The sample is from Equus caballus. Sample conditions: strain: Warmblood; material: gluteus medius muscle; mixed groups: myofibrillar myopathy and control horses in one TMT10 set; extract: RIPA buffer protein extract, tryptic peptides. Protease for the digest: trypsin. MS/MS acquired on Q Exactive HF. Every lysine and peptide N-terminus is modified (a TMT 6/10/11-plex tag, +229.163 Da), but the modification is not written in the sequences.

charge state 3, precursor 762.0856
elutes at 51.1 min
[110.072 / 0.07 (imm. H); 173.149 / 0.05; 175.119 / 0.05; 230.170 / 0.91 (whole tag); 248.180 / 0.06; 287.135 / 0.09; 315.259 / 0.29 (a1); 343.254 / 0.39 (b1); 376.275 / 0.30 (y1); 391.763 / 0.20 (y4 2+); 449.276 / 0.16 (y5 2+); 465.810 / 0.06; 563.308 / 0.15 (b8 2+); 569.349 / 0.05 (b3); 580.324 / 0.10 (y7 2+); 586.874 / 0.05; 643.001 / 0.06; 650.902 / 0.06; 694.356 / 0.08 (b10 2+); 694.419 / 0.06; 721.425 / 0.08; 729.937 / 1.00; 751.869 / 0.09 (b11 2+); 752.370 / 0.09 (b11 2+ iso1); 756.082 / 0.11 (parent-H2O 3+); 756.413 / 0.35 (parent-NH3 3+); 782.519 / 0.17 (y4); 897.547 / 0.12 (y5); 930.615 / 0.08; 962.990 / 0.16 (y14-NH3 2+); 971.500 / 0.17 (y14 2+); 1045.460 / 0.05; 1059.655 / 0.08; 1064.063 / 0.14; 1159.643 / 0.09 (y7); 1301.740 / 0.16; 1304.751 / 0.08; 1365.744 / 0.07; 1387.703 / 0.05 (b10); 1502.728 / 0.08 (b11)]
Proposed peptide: IPEGERVDFDDIHRK
Estimated confidence: 90%
Next best: none
Chemical formula: C95[13C]8H164N26[15N]2O30; Precursor error: -1.2 ppm; Bonds covered: 6 of 14; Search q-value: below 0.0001; Species: Equus caballus; Residues whose order the peaks leave open: P2-E3, G4-D8, F9-D10, I12-R14